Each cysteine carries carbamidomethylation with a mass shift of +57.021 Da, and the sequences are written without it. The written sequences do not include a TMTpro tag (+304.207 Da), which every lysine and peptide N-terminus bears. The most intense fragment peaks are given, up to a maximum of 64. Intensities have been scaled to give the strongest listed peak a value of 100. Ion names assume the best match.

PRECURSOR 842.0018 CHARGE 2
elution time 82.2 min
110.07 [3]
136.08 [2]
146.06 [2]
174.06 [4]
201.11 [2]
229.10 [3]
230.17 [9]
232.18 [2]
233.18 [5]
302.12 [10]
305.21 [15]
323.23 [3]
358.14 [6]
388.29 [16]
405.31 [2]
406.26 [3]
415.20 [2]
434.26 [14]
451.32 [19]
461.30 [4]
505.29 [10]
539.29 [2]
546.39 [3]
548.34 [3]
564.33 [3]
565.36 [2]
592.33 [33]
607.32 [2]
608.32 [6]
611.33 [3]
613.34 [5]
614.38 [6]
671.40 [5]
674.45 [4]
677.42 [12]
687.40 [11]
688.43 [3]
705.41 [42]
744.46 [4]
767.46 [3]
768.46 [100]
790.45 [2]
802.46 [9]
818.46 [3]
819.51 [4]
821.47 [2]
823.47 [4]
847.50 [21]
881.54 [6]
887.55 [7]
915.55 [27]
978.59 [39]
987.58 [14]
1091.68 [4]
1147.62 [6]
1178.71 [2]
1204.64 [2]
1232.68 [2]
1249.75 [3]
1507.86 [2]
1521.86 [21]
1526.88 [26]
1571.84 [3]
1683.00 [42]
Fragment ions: y1 451.32, y2 614.38, y3 671.40, y4 768.46, y5 881.54, y6 978.59, y7 1091.68, y8 1178.71, y9 1249.75, b1 434.26, b2 505.29, b3 592.33, b4 705.41, b5 802.46, b6 915.55, b9 1232.68, b4-H2O 687.40, a1 406.26, a3 564.33, a4 677.42, a6 887.55, p 1683.00, imm(Y) 136.08, tag ion 305.21
Proposed peptide: EASLPLPGYK (confident, 99%)
PTMs: only the fixed ones | Chemical formula: C66[13C]14H129N13[15N]4O21 | Calculated monoisotopic mass: 1681.9900 Da | Precursor mass error: -0.6 ppm | Intensity explained: 65% | Cleavages seen: 9 of 9 | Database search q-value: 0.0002 | Source protein: Plastin 1 (Pls1, A0A0G2QC04) | Residues: 42-51 | Species: Rattus norvegicus | Measured neutral mass: 1681.989 Da

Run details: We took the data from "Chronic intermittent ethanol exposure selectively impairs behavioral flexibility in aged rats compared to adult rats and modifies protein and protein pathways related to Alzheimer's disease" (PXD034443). The sample was sourced from Rattus norvegicus. Sample details: material: hippocampus; time: young adult (8 weeks old at start); tmt mix: ethanol gavage and water gavage rats; fraction: 8. Cleavage enzyme: trypsin. These spectra were measured on Q Exactive HF.